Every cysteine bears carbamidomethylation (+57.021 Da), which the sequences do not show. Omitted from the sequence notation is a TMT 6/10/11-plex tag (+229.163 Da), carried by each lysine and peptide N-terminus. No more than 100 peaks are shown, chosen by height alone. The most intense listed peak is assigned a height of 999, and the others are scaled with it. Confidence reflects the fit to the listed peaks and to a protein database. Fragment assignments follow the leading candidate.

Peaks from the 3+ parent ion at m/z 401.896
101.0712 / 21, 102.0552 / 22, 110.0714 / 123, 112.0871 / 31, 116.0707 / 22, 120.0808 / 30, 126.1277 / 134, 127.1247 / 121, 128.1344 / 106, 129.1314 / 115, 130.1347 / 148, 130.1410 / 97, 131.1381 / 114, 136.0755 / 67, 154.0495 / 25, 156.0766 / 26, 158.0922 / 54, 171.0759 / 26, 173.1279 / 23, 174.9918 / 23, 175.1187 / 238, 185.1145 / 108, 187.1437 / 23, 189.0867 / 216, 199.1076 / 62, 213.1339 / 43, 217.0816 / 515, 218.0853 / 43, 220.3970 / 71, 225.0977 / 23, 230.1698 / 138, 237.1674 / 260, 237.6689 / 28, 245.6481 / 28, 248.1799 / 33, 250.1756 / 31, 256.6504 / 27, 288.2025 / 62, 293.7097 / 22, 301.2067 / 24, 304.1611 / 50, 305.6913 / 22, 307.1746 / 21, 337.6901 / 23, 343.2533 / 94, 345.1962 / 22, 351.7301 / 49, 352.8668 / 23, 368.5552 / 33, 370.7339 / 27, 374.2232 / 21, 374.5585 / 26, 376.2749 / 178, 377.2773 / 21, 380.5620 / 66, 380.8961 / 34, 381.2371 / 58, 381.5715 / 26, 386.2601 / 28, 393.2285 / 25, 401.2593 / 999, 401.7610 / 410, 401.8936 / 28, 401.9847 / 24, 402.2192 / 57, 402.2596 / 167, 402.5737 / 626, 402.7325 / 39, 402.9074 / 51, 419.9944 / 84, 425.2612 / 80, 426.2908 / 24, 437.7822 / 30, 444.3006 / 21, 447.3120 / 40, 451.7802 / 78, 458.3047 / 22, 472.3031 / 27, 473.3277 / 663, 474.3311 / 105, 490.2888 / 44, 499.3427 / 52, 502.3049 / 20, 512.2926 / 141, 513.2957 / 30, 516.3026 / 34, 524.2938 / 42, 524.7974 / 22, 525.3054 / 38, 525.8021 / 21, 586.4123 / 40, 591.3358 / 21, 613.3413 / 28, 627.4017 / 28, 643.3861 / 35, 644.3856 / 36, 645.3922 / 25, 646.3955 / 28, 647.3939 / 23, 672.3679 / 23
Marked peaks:
175.1187  y_1
288.2025  y_2
425.2612  y_3
213.1339  y_3^2+
512.2926  y_4
256.6504  y_4^2+
613.3413  y_5
307.1746  y_5^2+
343.2533  b_1
490.2888  b_2
591.3358  b_3
158.0922  y_1-17
426.2908  b_2-64
380.5620  parent-64^3+
401.8936  parent^3+
110.0714  imm(H)
112.0871  imm(R-17)
230.1698  whole tag
126.1277  reporter
127.1247  reporter
128.1344  reporter
129.1314  reporter
130.1347  reporter
130.1410  reporter
131.1381  reporter
380.8961  parent-64^3+ isotope
513.2957  y_4 isotope
Sequence: LM(+15.99)TTSHIR (0.99)
Modified residues: oxidation on M2
Theoretical neutral mass: 1202.6644 Da
Explained intensity: 26%
Bonds covered: 7 of 7
Source protein: Dissimilatory-type sulfite reductase subunit beta (dsrB, A0A6P1ZKV4)
Protein's organism: Oceanidesulfovibrio marinus
Residues whose order the peaks leave open: none

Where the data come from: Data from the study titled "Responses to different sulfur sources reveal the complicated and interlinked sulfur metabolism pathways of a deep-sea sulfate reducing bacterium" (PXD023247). This sample is of Oceanidesulfovibrio marinus origin. Sample details: run type: fraction series; strain: CS1; material: cells. Peptides were generated by digestion with trypsin. Acquisition details: instrument Q Exactive Plus, fragmentation HCD.